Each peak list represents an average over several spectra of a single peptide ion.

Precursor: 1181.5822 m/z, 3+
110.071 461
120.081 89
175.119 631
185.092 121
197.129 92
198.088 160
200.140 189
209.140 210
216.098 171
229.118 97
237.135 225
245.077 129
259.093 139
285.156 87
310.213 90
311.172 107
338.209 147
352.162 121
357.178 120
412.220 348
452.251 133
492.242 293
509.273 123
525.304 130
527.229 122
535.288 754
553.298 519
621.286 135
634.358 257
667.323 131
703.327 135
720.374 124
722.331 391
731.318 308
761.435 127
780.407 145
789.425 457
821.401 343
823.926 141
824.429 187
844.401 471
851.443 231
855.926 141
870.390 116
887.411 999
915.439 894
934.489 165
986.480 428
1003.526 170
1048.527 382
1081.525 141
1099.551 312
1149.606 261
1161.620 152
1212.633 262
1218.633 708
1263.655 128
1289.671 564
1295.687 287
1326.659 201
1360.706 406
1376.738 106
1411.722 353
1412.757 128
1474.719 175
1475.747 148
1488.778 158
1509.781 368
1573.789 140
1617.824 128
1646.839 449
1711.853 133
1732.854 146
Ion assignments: [(110.07, "H immonium"), (120.08, "F immonium"), (175.12, "y(1)"), (185.09, "int. PS"), (197.13, "b(2)-64"), (229.12, "int. LD"), (245.08, "int. DE"), (259.09, "int. EE"), (285.16, "int. GLN"), (357.18, "int. NIE"), (412.22, "int. PSIN"), (492.24, "y(4)"), (525.30, "int. PSINI"), (527.23, "b(4)"), (621.29, "y(5)"), (667.32, "b(6)-64"), (703.33, "a(6)"), (720.37, "b(13)(2+)"), (722.33, "y(6)"), (731.32, "b(6)"), (780.41, "b(7)-64"), (821.40, "y(7)"), (844.40, "b(7)"), (851.44, "b(8)-64"), (915.44, "b(8)"), (934.49, "y(8)"), (1048.53, "y(9)"), (1081.53, "b(10)-18"), (1161.62, "y(10)"), (1218.63, "y(11)"), (1289.67, "y(12)"), (1326.66, "b(12)"), (1360.71, "y(13)"), (1488.78, "y(14)"), (1617.82, "y(15)"), (1732.85, "y(16)")]
Sequences that fit:
1. M(+15.99)LEHGFIAPSINIEELDEQAAGLNIVTETTDR, 99%
Mods: oxidation on M1 | Formula: C152H244N40O55S | Explained intensity: 50% | Bond coverage: 20 of 31 | From protein: 3-oxoacyl-[acyl-carrier-protein] synthase 1 (fabB, P0A953) | Position in protein: 349-380 | Species: Escherichia coli | Residues whose order the peaks leave open: M1-H4, G5-F6, P9-N12, E14-L16, T29-D31

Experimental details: The material is from Escherichia coli. The method of fragmentation was HCD.